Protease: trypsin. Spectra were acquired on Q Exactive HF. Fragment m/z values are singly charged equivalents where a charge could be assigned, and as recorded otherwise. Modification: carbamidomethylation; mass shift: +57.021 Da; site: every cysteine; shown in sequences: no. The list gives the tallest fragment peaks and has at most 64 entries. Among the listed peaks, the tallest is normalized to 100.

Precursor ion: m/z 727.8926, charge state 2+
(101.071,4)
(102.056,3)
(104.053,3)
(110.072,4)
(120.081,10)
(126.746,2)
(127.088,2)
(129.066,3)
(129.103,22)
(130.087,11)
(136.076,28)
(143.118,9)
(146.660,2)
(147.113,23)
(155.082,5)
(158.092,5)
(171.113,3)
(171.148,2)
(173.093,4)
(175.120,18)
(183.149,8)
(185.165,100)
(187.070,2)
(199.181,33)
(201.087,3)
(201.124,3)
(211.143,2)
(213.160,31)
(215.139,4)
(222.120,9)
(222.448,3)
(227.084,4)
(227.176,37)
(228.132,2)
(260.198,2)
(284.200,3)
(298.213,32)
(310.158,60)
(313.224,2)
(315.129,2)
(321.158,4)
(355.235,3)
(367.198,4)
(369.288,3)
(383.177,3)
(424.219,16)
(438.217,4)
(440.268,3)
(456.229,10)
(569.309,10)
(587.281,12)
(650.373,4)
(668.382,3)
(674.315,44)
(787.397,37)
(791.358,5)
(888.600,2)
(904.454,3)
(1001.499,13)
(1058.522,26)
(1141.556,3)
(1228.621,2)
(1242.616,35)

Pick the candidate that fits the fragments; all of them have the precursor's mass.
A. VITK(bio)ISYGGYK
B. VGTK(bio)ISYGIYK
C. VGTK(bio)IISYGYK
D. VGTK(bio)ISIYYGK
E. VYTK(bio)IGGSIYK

Option: A; peptide: VITK(bio)ISYGGYK. Matched ions (b and y): 10 for A, 1 for B, 2 for C, 2 for D and 1 for E.

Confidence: 0.90
Fragment matches:
ion	m/z
a2	185.165
y6	674.315
y7	787.397
y9	1242.616
b2	213.160
Imm-Y	136.076
y1	147.113
y1-H2O	129.103
y4	424.219
y5	587.281
y1-NH3	130.087
ITK(bio) internal	569.309
TK(bio) internal	456.229
y3	367.198
b4-H2O	650.373
IT internal	215.139
TK(bio)-H2O internal	438.217
IS internal	201.124
y8	1141.556
b4	668.382